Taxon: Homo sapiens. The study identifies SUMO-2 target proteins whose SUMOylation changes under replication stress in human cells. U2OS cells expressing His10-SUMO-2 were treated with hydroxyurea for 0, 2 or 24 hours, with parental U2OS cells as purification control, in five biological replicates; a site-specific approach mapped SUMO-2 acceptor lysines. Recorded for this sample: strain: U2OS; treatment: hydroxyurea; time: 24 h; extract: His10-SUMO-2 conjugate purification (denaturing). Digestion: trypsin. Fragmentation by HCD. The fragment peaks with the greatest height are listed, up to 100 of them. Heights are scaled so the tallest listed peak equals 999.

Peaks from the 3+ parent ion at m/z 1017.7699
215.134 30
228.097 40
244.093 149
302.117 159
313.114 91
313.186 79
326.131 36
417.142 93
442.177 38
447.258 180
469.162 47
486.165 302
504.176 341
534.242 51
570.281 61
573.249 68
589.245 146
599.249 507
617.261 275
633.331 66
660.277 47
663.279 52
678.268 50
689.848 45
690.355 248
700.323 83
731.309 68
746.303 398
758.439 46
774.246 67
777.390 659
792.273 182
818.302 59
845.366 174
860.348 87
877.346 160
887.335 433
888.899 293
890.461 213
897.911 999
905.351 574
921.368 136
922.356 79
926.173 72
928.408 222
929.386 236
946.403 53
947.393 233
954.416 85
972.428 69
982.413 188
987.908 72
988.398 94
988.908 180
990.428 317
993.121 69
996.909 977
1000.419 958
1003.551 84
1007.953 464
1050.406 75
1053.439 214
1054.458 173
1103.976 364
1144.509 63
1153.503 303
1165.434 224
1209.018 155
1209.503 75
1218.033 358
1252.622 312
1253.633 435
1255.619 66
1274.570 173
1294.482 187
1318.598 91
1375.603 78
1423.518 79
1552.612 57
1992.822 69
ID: (+42.01)-MQDSLEVTLPSKQEEEDEEEEEEEK
Match confidence: confident, 99%
Bonds covered: 15 of 24; From protein: Transcription cofactor vestigial-like protein 3 (VGLL3, A8MV65); Protein's organism: Homo sapiens; Residues the ladder does not order: M1-Q2, P10-E14, E22-K25
Annotated peaks: 244.093 [QD internal], 302.117 [b2], 313.186 [PSK internal], 417.142 [b3], 486.165 [b4-H2O], 504.176 [b4], 534.242 [y4], 599.249 [b5-H2O], 617.261 [b5], 663.279 [y5], 746.303 [b6], 845.366 [b7], 921.368 [y7], 928.408 [b8-H2O], 929.386 [b8-NH3], 946.403 [b8], 987.908 [y16-H2O++], 988.398 [y16-NH3++], 996.909 [y16++], 1050.406 [y8], 1053.439 [y17++], 1103.976 [y18++], 1144.509 [y19-H2O++], 1153.503 [y19++], 1165.434 [y9], 1209.018 [y20-H2O++], 1209.503 [y20-NH3++], 1218.033 [y20++], 1274.570 [y21++], 1294.482 [y10], 1375.603 [y23++], 1423.518 [y11], 1992.822 [y16]